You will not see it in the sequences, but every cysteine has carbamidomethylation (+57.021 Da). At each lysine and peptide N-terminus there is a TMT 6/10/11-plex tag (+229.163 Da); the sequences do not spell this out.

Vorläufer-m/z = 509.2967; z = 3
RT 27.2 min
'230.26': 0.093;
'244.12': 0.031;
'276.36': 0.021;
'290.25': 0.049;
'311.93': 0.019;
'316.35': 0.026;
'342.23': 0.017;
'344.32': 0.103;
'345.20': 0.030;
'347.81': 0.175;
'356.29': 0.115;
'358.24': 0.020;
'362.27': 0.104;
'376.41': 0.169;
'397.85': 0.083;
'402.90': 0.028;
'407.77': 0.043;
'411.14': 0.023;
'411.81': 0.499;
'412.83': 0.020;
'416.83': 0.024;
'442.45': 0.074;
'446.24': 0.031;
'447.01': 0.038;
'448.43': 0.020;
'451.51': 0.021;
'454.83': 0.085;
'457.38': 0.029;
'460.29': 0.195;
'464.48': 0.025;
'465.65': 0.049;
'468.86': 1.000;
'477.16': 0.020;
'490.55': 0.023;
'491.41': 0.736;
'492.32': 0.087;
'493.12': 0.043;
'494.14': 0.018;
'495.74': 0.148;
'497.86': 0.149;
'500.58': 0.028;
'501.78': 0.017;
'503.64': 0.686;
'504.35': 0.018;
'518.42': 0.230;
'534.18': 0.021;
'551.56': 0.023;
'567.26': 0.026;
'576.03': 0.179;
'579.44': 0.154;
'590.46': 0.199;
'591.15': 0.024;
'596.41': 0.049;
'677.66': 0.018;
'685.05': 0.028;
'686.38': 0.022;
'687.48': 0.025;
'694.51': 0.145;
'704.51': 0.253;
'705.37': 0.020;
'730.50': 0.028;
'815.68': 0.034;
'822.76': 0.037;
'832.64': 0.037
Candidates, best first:
  VLHDQNVDK (99%)
Modified residues: only the fixed ones; Calculated mass: 1524.8666 Da; Mass error: +1.1 ppm; Intensity explained: 72%; Bonds covered: 7 of 8; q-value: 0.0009; Taxon: Mus musculus; Measured neutral mass: 1524.868 Da; Residues whose order the peaks leave open: V1-L2
Peak labels: 376.41 [y1]; 491.41 [y2]; 590.46 [y3]; 704.51 [y4]; 832.64 [y5]; 416.83 [y5^2+]; 362.27 [y7^3+]; 442.45 [b2]; 579.44 [b3]; 290.25 [b3^2+]; 694.51 [b4]; 347.81 [b4^2+]; 411.81 [b5^2+]; 468.86 [b6^2+]; 518.42 [b7^2+]; 576.03 [b8^2+]; 687.48 [y4-NH3]; 551.56 [a3]; 503.64 [prec-H2O^3+]; 492.32 [y2 M+1]; 705.37 [y4 M+1]

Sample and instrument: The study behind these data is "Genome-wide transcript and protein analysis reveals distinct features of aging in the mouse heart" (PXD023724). This sample is of Mus musculus origin. Digest: trypsin. MS instrument: Orbitrap Fusion | fragmentation: CID. Low-resolution MS/MS; allow 0.5 m/z on fragment masses.